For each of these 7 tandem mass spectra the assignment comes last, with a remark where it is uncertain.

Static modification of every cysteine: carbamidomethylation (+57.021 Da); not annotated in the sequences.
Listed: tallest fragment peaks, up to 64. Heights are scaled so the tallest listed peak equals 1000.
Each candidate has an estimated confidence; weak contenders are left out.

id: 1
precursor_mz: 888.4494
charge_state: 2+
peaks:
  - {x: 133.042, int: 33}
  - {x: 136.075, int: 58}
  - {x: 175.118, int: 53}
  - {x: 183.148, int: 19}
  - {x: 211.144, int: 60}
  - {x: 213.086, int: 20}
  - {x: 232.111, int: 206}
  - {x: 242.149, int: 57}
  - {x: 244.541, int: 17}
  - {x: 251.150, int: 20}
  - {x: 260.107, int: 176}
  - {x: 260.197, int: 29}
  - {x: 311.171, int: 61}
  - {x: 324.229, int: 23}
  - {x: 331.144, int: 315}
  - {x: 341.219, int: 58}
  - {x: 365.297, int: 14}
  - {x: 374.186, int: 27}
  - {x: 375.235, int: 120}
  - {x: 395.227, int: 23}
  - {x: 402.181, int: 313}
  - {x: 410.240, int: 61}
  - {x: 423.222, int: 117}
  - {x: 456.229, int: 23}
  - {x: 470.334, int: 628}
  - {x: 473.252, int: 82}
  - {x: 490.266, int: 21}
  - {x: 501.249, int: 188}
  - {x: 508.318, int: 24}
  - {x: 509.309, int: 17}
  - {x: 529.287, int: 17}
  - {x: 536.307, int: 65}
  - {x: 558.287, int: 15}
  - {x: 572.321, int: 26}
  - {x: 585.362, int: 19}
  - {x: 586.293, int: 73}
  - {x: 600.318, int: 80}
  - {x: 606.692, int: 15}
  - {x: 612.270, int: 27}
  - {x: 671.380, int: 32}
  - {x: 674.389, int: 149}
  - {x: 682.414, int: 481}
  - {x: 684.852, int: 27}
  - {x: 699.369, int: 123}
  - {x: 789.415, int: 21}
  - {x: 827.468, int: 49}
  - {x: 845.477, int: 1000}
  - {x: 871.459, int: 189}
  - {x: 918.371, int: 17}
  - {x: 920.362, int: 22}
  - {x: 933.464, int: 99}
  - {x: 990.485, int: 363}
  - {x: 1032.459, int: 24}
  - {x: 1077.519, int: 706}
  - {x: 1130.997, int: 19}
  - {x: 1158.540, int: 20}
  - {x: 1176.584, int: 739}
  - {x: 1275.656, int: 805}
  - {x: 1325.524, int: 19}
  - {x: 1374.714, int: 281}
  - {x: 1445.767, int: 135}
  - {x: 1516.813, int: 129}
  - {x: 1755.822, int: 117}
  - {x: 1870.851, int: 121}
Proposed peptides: {"CVAAVVVSGGSDALDVTR": "98%"}
Molecular formula: C73H126N22O27S; Calculated monoisotopic mass: 1774.8883 Da; Backbone bonds with an ion: 13 of 17; Protein match: Cullin-associated NEDD8-dissociated protein 1 (LOC113496611, A0A7E5VTL8); Measured neutral mass: 1774.884 Da; Stretches of unproven order: C1-V2, G10-S11, A13-L14, V16-T17
Interpreted peaks:
* 175.118 = y1
* 375.235 = y3
* 490.266 = y4
* 674.389 = y6
* 789.415 = y7
* 933.464 = y9
* 990.485 = y10
* 1077.519 = y11
* 1176.584 = y12
* 1275.656 = y13
* 1374.714 = y14
* 1445.767 = y15
* 260.107 = b2
* 331.144 = b3
* 402.181 = b4
* 501.249 = b5
* 600.318 = b6
* 133.042 = a1
* 232.111 = a2
* 374.186 = a4
* 473.252 = a5
* 572.321 = a6
* 242.149 = internal VAA
* 341.219 = internal VAAV

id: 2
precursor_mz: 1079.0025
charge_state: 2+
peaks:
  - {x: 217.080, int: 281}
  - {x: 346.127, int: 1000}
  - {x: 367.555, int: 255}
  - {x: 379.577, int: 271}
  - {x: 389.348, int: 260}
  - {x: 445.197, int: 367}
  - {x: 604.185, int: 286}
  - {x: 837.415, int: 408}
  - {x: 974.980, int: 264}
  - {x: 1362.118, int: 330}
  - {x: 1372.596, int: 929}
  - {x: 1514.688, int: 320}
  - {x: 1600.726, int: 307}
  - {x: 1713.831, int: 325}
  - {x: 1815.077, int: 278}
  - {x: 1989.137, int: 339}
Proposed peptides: {"TDEVINIDDDSIDLHEASR": "60%"}
Measured neutral mass: 2155.990 Da
Interpreted peaks:
* 1372.596 = y12
* 217.080 = b2
* 346.127 = b3
* 445.197 = b4

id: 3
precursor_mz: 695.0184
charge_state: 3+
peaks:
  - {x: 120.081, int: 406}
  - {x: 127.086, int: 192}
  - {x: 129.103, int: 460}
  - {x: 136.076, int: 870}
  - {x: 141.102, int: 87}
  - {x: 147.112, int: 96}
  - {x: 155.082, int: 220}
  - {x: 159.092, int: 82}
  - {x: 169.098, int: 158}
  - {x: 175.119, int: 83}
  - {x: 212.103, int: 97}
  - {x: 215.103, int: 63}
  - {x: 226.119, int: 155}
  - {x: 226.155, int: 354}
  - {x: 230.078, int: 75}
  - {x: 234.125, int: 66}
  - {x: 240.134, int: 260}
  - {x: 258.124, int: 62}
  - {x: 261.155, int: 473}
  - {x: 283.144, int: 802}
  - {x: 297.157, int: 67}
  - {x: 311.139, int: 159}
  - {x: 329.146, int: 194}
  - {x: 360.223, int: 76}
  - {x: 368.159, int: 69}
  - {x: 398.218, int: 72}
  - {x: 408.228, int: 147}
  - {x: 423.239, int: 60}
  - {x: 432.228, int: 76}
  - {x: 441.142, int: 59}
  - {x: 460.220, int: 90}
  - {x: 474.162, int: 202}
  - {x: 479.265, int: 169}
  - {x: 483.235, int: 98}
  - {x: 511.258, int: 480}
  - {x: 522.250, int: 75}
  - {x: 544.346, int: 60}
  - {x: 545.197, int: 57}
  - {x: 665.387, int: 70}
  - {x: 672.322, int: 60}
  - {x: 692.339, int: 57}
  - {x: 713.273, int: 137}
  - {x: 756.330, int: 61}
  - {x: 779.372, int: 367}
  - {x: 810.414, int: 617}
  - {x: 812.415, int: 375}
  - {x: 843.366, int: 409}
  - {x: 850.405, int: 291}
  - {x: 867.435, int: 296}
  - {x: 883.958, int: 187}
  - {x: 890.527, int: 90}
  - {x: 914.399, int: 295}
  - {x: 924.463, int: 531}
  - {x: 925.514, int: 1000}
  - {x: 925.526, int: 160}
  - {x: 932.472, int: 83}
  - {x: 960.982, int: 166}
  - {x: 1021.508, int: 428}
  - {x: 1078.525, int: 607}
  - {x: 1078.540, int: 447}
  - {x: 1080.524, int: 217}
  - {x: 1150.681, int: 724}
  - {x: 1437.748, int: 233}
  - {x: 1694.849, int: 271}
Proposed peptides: {"YGPAAWGDDPKPFHALVNK": "99%"}
Molecular formula: C98H139N25O26; Calculated monoisotopic mass: 2082.0323 Da; Backbone bonds with an ion: 9 of 18; Measured neutral mass: 2082.033 Da; Stretches of unproven order: Y1-A4, G7-D9, P10-K11, P12-H14, A15-L16
Interpreted peaks:
* 147.112 = y1
* 261.155 = y2
* 360.223 = y3
* 544.346 = y5
* 925.526 = y8
* 1150.681 = y10
* 1437.748 = y13
* 812.415 = y14^2
* 1694.849 = y15
* 460.220 = b5
* 129.103 = y1-18
* 226.119 = internal GPA
* 240.134 = internal PAA
* 297.157 = internal GPAA
* 474.162 = internal WGDD
* 483.235 = internal PAAWG
* 120.081 = imm(F)
* 136.076 = imm(Y)
* 159.092 = imm(W)

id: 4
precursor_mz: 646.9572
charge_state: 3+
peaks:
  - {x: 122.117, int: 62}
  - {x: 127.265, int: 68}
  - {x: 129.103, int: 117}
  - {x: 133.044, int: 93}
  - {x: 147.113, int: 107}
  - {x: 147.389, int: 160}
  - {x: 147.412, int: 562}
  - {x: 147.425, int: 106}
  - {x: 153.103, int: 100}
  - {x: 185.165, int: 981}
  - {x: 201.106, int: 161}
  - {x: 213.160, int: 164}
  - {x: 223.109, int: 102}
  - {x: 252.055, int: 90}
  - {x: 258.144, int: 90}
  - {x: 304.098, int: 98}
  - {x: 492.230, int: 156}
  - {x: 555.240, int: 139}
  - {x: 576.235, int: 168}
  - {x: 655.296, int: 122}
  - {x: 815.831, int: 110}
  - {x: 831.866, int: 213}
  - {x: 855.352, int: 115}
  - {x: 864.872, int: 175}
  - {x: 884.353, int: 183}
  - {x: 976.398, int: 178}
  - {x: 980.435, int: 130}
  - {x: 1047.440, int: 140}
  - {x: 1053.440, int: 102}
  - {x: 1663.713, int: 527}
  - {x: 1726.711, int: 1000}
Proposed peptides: {"LVPMNAHEASSM[Oxidation]YSEEK": "90%"}
Molecular formula: C81H127N21O30S2; Calculated monoisotopic mass: 1937.8499 Da; Backbone bonds with an ion: 7 of 16; Measured neutral mass: 1937.850 Da; Stretches of unproven order: L1-V2, P3-E8, S10-M12, S14-E15
Interpreted peaks:
* 147.113 = y1
* 492.230 = y4
* 655.296 = y5
* 976.398 = y8
* 1047.440 = y9
* 1726.711 = y15
* 213.160 = b2
* 1663.713 = b15
* 129.103 = y1-18
* 258.144 = y2-18
* 855.352 = y15-17^2
* 185.165 = a2

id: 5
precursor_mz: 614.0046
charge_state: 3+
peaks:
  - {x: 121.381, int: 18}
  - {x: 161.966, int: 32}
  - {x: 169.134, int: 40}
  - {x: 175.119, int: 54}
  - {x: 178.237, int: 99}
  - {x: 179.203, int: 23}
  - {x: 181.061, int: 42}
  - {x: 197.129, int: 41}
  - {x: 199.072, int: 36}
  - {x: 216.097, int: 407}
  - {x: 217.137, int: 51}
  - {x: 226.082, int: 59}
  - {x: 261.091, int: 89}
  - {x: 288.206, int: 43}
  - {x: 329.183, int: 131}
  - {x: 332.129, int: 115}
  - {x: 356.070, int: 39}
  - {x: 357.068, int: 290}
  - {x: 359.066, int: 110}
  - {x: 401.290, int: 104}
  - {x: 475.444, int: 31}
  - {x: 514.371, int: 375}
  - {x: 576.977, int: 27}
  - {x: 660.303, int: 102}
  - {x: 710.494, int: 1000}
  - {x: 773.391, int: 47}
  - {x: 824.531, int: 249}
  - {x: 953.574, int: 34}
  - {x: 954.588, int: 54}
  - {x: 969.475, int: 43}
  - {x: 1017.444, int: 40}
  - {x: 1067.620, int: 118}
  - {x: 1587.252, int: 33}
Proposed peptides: {"SQIMEAINENPVIIIR": "99%"}
Molecular formula: C80H138N22O25S; Calculated monoisotopic mass: 1838.9924 Da; Backbone bonds with an ion: 11 of 15; Measured neutral mass: 1838.992 Da; Stretches of unproven order: S1-Q2, M4-A6, P11-V12
Interpreted peaks:
* 175.119 = y1
* 288.206 = y2
* 401.290 = y3
* 514.371 = y4
* 710.494 = y6
* 824.531 = y7
* 953.574 = y8
* 1067.620 = y9
* 216.097 = b2
* 329.183 = b3
* 660.303 = b6
* 773.391 = b7
* 199.072 = b2-17
* 169.134 = internal PV-28
* 197.129 = internal PV
* 261.091 = internal ME
* 332.129 = internal MEA

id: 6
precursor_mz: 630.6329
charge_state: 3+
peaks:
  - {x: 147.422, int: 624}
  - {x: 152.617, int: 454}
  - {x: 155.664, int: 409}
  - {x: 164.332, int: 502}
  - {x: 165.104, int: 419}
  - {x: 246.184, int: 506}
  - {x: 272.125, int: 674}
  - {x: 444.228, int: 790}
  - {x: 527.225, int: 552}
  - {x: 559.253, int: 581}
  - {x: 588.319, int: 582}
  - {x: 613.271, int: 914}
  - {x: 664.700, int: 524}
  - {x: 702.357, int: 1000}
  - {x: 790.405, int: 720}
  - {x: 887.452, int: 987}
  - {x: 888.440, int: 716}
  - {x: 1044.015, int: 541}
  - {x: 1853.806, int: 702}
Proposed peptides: {"RTASTANADDPDNSVEVK": "90%"}
Molecular formula: C75H124N24O33; Calculated monoisotopic mass: 1888.8763 Da; Backbone bonds with an ion: 7 of 17; Protein match: H/ACA ribonucleoprotein complex subunit 4-like (LOC113492352, A0A7E5VBG0); Measured neutral mass: 1888.877 Da; Stretches of unproven order: R1-A3, S4-A6, D12-E16, V17-K18
Interpreted peaks:
* 246.184 = y2
* 790.405 = y7
* 887.452 = y8
* 444.228 = y8^2
* 559.253 = y10^2
* 165.104 = b3^2
* 588.319 = b6
* 702.357 = b7

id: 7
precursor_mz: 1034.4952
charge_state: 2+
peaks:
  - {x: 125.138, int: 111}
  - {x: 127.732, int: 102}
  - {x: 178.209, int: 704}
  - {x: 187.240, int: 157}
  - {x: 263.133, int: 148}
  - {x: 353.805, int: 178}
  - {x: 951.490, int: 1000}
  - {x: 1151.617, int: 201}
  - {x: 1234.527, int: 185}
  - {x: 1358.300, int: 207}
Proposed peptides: {"VETTNNEESIGESGSIFVR": "60%"}
Measured neutral mass: 2066.976 Da
Interpreted peaks:
* 951.490 = y9
* 1151.617 = y11

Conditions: Species in the dataset: Spodoptera frugiperda and Trichoplusia ni. Cleavage enzyme: trypsin. Charge deconvolution was applied to those fragments whose charge was readable.